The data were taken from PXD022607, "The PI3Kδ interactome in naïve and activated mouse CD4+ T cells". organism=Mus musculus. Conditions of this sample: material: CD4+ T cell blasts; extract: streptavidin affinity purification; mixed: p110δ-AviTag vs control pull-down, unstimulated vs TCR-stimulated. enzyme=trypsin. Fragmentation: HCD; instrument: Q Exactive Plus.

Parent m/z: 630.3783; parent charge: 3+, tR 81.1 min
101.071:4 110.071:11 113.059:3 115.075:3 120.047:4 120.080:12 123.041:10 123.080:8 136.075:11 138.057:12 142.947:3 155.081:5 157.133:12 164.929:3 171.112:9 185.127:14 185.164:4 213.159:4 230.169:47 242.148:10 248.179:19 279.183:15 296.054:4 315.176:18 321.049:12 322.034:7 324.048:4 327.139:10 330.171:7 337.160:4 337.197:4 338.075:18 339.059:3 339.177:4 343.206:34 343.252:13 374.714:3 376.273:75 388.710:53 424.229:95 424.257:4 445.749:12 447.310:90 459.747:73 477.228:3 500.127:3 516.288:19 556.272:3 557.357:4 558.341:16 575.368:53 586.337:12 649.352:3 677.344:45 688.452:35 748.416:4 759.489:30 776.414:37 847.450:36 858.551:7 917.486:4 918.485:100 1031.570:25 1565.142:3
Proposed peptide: [+229.1629]-LSSC[+57.0215]VAALVALQAK[+229.1629]
ID confidence: firm, 99%
Precursor error: -4.8 ppm
Backbone bonds with an ion: 11 of 13
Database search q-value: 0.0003
Precursor neutral mass: 1888.113 Da
Annotation: imm. Q 101.071, internal AL-CO 157.133, internal VA 171.112, internal AL 185.127, internal LV-CO 185.164, internal LV 213.159, tag ion 230.169, internal LQ 242.148, b1 343.252, y1 376.273, y2 447.310, y9^2 557.357, y3-NH3 558.341, y3 575.368, a4 649.352, b4 677.344, y4 688.452, a5 748.416, y5 759.489, b5 776.414, b6 847.450, y6 858.551, b7 918.485, b8 1031.570